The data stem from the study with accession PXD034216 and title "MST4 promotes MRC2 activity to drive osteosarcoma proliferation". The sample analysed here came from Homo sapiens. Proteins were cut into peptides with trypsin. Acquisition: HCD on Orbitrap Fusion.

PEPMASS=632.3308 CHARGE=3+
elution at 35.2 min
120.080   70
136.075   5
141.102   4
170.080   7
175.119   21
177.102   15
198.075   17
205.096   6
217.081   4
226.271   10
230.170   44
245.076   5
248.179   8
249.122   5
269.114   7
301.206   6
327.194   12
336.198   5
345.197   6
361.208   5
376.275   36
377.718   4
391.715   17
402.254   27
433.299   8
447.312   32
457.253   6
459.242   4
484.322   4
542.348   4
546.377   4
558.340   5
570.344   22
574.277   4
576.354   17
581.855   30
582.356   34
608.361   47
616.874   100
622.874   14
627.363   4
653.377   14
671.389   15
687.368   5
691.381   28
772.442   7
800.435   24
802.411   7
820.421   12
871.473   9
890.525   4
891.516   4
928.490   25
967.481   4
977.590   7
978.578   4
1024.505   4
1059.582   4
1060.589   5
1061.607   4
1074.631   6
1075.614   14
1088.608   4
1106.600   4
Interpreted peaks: 376.275 (y1) | 447.312 (y2) | 576.354 (y3) | 691.381 (y4) | 820.421 (y5) | 1024.505 (y7) | 301.206 (b1) | 402.254 (b2) | 570.344 (b4) | 671.389 (b5) | 800.435 (b6) | 871.473 (b7) | 928.490 (b8) | 558.340 (y3-H2O) | 802.411 (y5-H2O) | 653.377 (b5-H2O) | 542.348 (a4) | 772.442 (a6) | 120.080 (imm. F) | 230.170 (whole tag)
Hits: {"[TMT6plex]-ATPATEAGFEDEAK[TMT6plex]": "99%"}
Modifications: a TMT 6/10/11-plex tag on the N-terminus and a TMT 6/10/11-plex tag on K14 | Molecular formula: C77[13C]8H133N17[15N]2O29 | Monoisotopic mass: 1893.9726 Da | Share of listed intensity explained: 45% | Backbone bonds with an ion: 12 of 13 | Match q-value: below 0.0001 | From protein: Sterol regulatory element-binding protein 2 (SREBF2, Q12772) | Residues: 647-660 | Taxon: Homo sapiens | Precursor neutral mass: 1893.971 Da